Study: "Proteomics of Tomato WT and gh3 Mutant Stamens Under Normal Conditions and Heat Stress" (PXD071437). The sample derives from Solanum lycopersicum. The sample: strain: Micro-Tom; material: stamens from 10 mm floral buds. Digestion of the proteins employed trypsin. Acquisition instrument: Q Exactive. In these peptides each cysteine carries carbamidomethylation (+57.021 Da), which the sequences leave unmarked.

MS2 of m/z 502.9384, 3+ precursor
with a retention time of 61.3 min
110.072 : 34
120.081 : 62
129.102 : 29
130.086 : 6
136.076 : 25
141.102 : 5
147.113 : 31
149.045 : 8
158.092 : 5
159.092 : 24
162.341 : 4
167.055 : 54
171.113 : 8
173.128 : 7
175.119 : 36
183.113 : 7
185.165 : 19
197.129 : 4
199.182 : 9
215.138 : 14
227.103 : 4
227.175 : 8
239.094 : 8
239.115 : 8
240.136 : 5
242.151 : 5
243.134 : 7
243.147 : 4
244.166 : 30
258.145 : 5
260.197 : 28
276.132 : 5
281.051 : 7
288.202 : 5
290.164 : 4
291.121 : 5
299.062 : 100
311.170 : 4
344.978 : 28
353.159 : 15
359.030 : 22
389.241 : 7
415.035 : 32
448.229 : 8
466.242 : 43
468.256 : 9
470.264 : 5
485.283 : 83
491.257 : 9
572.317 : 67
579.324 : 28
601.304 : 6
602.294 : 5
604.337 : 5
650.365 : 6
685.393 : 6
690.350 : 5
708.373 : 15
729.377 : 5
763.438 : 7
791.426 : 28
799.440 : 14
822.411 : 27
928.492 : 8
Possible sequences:
* HTNLLENLSPNVR (99%)
Calculated mass: 1505.7950 Da | Precursor error: -1.1 ppm | Precursor neutral mass: 1505.793 Da | Order taken from the database: H1-T2, P10-V12
Labelled peaks: 110.072 -> imm H, 158.092 -> y1-NH3+, 175.119 -> y1+, 239.115 -> b2+, 243.147 -> y4++, 290.164 -> b5++, 311.170 -> int. PNV, 353.159 -> b3+, 448.229 -> b4-H2O+, 466.242 -> b4+, 468.256 -> b8++, 470.264 -> int. NLLE, 485.283 -> y4+, 572.317 -> y5+, 579.324 -> b5+, 685.393 -> y6+, 690.350 -> b6-H2O+, 708.373 -> b6+, 799.440 -> y7+, 822.411 -> b7+, 928.492 -> y8+